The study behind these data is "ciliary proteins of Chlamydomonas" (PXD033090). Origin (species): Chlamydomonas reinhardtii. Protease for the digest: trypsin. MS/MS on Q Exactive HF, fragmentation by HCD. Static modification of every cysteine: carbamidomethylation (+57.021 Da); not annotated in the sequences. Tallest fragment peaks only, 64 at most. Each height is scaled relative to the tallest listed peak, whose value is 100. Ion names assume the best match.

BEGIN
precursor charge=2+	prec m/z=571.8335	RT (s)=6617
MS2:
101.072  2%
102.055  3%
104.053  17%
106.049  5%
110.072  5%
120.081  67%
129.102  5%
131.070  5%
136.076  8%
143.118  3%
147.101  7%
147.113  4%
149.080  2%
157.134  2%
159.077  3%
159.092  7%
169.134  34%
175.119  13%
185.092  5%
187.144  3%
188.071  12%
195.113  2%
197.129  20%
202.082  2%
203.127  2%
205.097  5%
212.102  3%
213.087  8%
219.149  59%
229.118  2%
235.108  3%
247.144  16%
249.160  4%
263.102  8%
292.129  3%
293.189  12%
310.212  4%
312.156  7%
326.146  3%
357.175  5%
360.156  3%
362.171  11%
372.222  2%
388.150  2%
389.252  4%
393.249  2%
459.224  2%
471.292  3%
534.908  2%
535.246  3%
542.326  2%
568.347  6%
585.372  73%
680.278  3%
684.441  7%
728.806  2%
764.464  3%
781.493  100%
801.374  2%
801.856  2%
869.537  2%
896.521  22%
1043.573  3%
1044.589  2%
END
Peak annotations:
175.119	y1 +R
389.252	y3 +LT
585.372	y5 +PV
293.189	y5++
684.441	y6 +V
781.493	y7 +P
896.521	y8 +D
247.144	b2 +VF
362.171	b3 +D
459.224	b4 +P
372.222	y3-NH3
471.292	y4-NH3
568.347	y5-NH3
764.464	y7-NH3
219.149	a2
169.134	int PV-CO
185.092	int DP-CO
197.129	int PV
213.087	int DP
235.108	int FD-CO
263.102	int FD
310.212	int PVL
312.156	int DPV
360.156	int FDP
393.249	int PVPV
120.081	imm(F)
Sequence: VFDPVPVLTR (prob. 99%)
PTMs: none
Error: +2.5 ppm
Matched intensity: 76%
Bonds covered: 6 of 9
Organism: Chlamydomonas reinhardtii
Precursor neutral mass: 1141.652 Da
Termini: one end was not made by the enzyme